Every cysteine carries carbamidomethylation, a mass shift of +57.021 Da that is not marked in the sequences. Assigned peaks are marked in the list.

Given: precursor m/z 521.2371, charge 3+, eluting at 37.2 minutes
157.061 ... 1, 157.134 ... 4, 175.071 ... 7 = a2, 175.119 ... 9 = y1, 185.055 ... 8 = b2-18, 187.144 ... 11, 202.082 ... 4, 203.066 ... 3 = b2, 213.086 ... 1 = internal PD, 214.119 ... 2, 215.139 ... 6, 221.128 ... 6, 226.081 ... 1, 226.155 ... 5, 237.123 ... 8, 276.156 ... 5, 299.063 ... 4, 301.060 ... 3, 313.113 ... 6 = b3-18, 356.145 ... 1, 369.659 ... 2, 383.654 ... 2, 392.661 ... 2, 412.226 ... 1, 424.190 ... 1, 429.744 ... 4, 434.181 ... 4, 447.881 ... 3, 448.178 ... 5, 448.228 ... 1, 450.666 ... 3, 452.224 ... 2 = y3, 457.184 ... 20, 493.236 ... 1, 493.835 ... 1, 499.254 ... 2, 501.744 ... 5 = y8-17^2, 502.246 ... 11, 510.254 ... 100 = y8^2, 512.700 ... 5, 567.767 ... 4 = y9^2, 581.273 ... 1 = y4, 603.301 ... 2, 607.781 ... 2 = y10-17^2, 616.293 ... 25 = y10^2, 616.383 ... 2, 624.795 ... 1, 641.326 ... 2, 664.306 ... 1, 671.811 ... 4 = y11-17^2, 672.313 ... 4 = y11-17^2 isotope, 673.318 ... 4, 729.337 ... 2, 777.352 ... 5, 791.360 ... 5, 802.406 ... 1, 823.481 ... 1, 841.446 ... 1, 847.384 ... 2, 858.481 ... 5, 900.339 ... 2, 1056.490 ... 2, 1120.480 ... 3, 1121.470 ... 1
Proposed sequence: DSQPDPNARENYR
Confidence: confident, 99%
Other possibilities: none found
Modified residues: none | Formula: C63H96N22O25 | Monoisotopic mass: 1560.6917 Da | Mass error: -1.4 ppm | Explained intensity: 51% | Backbone bonds with an ion: 7 of 12 | Source protein: 6-hydroxynicotinate reductase (SPO0829, Q5LV73) | Location: 478-490 | Species: Ruegeria pomeroyi | Order not shown by the fragments: D1-S2, P6-R9, N11-Y12

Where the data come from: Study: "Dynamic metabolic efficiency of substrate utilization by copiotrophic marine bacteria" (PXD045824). The study covers Alteromonas macleodii and Ruegeria pomeroyi DSS-3. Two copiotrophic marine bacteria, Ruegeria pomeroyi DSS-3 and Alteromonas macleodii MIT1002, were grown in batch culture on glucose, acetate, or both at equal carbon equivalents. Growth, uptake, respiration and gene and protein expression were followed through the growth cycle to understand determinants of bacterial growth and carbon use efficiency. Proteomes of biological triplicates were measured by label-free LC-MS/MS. Conditions of this sample: strain: DSS-3; material: cells; medium: acetate. Cleaved with trypsin. Which instrument? Orbitrap Fusion.